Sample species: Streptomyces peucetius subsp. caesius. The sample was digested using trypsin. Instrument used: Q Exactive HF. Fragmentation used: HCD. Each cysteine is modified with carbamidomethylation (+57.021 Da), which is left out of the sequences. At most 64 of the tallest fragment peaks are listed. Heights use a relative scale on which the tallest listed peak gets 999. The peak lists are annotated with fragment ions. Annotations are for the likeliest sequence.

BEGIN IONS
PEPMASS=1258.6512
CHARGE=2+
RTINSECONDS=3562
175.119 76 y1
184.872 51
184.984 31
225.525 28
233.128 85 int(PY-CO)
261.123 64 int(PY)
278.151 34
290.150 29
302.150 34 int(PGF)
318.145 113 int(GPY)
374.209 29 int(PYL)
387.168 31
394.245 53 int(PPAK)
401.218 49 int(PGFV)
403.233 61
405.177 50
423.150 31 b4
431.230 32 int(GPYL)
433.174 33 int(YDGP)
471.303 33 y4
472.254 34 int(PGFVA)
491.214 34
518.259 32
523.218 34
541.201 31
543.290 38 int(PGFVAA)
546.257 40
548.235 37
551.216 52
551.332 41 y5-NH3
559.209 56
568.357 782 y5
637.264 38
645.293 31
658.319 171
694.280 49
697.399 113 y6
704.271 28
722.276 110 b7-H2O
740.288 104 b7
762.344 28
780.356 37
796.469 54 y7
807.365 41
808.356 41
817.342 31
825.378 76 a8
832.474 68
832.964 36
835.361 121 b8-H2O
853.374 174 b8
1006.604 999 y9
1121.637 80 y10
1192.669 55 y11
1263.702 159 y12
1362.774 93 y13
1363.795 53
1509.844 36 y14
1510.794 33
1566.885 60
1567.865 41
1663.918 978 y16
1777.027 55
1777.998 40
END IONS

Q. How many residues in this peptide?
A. Its length is 24 residues.

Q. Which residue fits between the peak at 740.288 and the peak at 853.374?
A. Spacing 113.086 -> leucine or isoleucine (L/I), residue mass 113.084.

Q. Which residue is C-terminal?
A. Residue: arginine (R).

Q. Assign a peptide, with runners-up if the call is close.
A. SGYDGPYLPGFVAADPIVEPPAKR
How sure: 0.99

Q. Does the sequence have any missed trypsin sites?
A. Total missed: 1 (after K23).

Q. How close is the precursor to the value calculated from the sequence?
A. Against the calculated m/z of 1258.6446, the error is +5.2 ppm.